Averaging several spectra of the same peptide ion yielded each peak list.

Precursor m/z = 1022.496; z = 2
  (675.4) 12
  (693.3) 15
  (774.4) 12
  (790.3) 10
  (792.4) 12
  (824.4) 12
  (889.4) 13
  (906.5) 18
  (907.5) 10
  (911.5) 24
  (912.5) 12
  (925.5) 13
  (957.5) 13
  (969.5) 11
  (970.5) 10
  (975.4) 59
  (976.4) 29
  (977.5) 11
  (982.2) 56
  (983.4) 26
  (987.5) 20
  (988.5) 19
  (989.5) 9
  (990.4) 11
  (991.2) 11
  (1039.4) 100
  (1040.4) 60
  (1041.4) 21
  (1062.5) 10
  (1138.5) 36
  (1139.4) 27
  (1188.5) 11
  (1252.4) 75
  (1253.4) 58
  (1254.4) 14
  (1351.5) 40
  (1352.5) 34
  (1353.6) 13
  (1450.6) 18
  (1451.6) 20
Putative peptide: YTTEVVVNVGGTM[Oxidation]QM[Oxidation]LGGR
P(correct): 90%
Elemental formula: C85H142N24O30S2; Calculated mass: 2042.9765 Da; Share of listed intensity explained: 68%; Backbone bonds with an ion: 8 of 18; Source protein: Single-stranded DNA-binding protein (ssb, P0AGE0)
Ions assigned: b6-H2O = 675.4; b6 = 693.3; b7-H2O = 774.4; b7 = 792.4; y7 = 824.4; b8-NH3 = 889.4; b8 = 906.5; b8 isotope = 907.5; y8 = 925.5; y9 = 982.2; b9-H2O = 987.5; y10 = 1039.4; y10 isotope = 1040.4; b10 = 1062.5; y11 = 1138.5; y11 isotope = 1139.4; y12 = 1252.4; y12 isotope = 1253.4; y13 = 1351.5; y13 isotope = 1352.5; y14 = 1450.6; y14 isotope = 1451.6

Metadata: The sample comes from Escherichia coli. Method used for fragmentation: CID. MS2 resolution: low (0.5 m/z tolerance).